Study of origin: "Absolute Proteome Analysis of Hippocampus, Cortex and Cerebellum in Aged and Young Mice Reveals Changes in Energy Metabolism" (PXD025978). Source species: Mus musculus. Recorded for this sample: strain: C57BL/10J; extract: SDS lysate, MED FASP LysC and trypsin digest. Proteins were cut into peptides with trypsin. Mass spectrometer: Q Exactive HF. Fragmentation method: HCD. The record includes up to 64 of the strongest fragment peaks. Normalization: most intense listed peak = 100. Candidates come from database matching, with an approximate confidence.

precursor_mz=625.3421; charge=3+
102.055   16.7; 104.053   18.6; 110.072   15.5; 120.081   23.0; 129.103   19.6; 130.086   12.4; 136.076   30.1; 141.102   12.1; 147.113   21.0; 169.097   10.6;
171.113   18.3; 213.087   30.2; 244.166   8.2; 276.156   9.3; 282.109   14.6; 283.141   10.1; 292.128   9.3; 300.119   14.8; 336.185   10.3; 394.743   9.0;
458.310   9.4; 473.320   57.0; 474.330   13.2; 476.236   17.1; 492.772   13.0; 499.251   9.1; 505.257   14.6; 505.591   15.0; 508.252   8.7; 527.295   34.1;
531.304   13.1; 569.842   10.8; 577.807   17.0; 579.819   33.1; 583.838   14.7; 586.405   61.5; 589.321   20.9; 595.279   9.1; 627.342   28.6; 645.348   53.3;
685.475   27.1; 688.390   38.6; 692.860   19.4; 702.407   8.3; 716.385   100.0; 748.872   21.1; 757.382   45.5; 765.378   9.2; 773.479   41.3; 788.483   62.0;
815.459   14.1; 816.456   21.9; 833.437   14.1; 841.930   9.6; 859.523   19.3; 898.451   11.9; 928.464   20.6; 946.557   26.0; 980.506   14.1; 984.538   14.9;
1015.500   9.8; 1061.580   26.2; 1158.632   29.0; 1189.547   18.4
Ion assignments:
147.113 → y(1)
473.320 → y(4)
586.405 → y(5)
685.475 → y(6)
788.483 → y(7)
394.743 → y(7)²⁺
859.523 → y(8)
946.557 → y(9)
1061.580 → y(10)
1158.632 → y(11)
579.819 → y(11)²⁺
531.304 → b(5)
645.348 → b(6)
716.385 → b(7)
928.464 → b(9)
1015.500 → b(10)
508.252 → b(10)²⁺
1189.547 → b(12)
595.279 → b(12)²⁺
129.103 → y(1)-H2O
130.086 → y(1)-NH3
627.342 → b(6)-H2O
499.251 → b(10)-H2O²⁺
688.390 → a(7)
141.102 → internal AP-CO
169.097 → internal AP
171.113 → internal IG
213.087 → internal PD
282.109 → internal PDS-H2O
283.141 → internal NAP
300.119 → internal PDS
120.081 → F immonium
Suggested sequence: GRVFANAPDSACVIGLRK
Certainty: firm
Modified residues: none
Elemental formula: C81H136N26O23S
Monoisotopic mass: 1872.9992 Da
Error: +2.8 ppm
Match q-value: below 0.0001
Species: Mus musculus
Order taken from the database: G1-A5, G15-R17